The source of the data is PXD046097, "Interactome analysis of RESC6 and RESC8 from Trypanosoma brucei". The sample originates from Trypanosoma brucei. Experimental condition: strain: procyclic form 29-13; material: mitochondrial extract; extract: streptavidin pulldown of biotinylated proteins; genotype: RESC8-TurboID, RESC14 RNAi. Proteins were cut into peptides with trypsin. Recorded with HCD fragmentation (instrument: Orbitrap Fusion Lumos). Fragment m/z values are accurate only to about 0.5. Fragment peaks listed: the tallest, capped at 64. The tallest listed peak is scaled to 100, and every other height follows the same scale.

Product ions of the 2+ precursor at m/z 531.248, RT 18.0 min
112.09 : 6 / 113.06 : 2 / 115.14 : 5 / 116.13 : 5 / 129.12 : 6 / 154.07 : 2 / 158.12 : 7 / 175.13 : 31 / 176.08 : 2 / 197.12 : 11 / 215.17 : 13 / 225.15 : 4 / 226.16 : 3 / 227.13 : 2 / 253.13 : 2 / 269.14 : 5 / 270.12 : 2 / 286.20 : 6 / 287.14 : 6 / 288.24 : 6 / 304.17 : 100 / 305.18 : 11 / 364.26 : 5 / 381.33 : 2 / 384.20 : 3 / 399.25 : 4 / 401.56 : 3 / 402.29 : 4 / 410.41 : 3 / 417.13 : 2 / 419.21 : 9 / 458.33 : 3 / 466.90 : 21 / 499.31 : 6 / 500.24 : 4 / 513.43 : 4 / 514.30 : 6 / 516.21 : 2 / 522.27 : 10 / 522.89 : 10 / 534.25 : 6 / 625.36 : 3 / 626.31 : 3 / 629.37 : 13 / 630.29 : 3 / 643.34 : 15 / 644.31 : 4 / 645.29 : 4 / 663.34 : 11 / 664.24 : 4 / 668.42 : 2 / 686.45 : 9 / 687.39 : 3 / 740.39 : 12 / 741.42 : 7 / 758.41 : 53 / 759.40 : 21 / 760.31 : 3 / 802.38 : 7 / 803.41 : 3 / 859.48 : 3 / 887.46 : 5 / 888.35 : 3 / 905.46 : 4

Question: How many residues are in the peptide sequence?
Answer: 8 residues.

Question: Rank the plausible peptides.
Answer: ELREDDER (secure, 99%)

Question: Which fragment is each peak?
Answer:
304.17 → y2
758.41 → b6
175.13 → y1
466.90 → y7(2+)
759.40 → b6+i
643.34 → b5
215.17 → a2
740.39 → b6-H2O
663.34 → y5
522.27 → p-H2O(2+)
419.21 → y3
802.38 → y6-NH3
158.12 → y1-NH3
287.14 → y2-NH3
534.25 → y4
286.20 → y2-H2O
887.46 → b7
399.25 → b3
644.31 → b5+i
225.15 → b2-H2O
402.29 → y3-NH3
664.24 → y5+i
625.36 → b5-H2O
888.35 → b7+i
803.41 → y6-NH3+i
381.33 → b3-H2O
516.21 → y4-H2O

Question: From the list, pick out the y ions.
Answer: y1, y2, y3, y4, y5 and y7.

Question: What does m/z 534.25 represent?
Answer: m/z 534.25: y4, the last 4 residues (DDER), charge 1+.

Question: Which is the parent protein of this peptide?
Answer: Kinteoplast poly(A) polymerase complex 1 subunit (Tb11.01.7510, Q381K1), residues 664 to 671.